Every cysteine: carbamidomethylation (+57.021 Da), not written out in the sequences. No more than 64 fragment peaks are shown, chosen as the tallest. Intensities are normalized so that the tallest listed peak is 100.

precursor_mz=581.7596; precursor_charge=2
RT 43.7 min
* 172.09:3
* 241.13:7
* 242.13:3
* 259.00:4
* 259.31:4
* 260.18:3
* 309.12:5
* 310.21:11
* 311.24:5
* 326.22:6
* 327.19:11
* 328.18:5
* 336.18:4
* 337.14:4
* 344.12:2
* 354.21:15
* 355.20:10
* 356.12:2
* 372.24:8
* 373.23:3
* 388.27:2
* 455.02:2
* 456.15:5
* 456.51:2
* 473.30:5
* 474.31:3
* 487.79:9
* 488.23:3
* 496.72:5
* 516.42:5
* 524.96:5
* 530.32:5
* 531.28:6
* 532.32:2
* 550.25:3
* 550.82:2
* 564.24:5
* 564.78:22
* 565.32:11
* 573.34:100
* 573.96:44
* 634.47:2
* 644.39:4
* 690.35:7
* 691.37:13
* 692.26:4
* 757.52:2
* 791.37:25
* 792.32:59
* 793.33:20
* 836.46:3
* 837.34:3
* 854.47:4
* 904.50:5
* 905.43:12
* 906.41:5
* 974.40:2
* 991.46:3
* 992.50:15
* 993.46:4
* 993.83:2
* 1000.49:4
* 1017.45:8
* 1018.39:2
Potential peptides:
  GNSITCGYYK	very strong, 99%
Molecular formula: C50H75N13O17S
Calculated monoisotopic mass: 1161.5125 Da
Precursor mass error: -6.7 ppm
Explained intensity: 15%
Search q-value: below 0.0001
Observed mass: 1161.505 Da
Residues the ladder does not order: G1-N2, T5-C6, G7-Y8, Y9-K10
Explained peaks: b2 at 172.09 | b3-H2O at 241.13 | y2 at 310.21 | b4-H2O at 354.21 | b4 at 372.24 | y4 at 530.32 | y6 at 791.37 | b8-NH3 at 836.46 | y7 at 904.50 | y8 at 991.46

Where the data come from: Taxonomy: Prymnesium parvum. Sample conditions: strain: 12B1; material: lyophilized cell pellet; extract: tryptic peptides (urea/SDS lysate). Digested with trypsin. Run on Orbitrap Fusion, fragmented with CID. Fragments were measured at unit resolution, so match them within 0.5 m/z.